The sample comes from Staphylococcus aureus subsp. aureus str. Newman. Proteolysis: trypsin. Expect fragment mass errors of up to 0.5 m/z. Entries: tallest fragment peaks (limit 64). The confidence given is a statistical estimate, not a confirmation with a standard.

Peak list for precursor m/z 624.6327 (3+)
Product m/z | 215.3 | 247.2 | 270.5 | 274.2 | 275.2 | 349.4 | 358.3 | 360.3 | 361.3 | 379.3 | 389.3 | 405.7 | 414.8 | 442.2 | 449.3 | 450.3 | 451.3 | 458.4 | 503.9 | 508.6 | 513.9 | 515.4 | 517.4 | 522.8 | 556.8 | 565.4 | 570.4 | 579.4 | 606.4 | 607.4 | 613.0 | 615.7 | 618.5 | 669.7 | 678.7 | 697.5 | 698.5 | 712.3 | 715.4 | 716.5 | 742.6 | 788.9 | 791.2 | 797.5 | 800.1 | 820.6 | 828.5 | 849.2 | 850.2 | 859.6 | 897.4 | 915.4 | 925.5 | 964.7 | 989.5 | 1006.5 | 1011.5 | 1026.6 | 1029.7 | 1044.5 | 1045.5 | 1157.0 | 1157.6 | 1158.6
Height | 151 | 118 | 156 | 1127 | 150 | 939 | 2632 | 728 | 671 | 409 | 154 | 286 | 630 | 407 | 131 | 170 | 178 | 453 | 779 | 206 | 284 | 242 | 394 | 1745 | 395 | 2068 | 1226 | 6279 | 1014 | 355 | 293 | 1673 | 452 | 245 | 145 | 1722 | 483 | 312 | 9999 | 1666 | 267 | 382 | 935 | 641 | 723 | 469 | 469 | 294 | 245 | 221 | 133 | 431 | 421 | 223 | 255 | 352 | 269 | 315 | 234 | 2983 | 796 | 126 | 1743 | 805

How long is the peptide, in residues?
Number of residues: 15.

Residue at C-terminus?
R, that is, arginine.

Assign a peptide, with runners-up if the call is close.
TMKFDYEELPTQDVR - 99%

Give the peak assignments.
y2 = 274.2, y6^2 = 358.3, y3 = 389.3, y7^2 = 414.8, b7^2 = 458.4, y4 = 517.4, b8^2 = 522.8, b9-H2O^2 = 570.4, b9^2 = 579.4, b5-NH3 = 606.4, b5-NH3 iso1 = 607.4, y5 = 618.5, y6-H2O = 697.5, y6 = 715.4, y6 iso1 = 716.5, b12^2 = 742.6, b13-H2O^2 or b13-NH3^2 = 791.2, b13^2 = 800.1, y13^2 = 820.6, y7 = 828.5, b7 = 915.4, b8 = 1044.5, b8 iso1 = 1045.5, b9 = 1157.6, b9 iso1 = 1158.6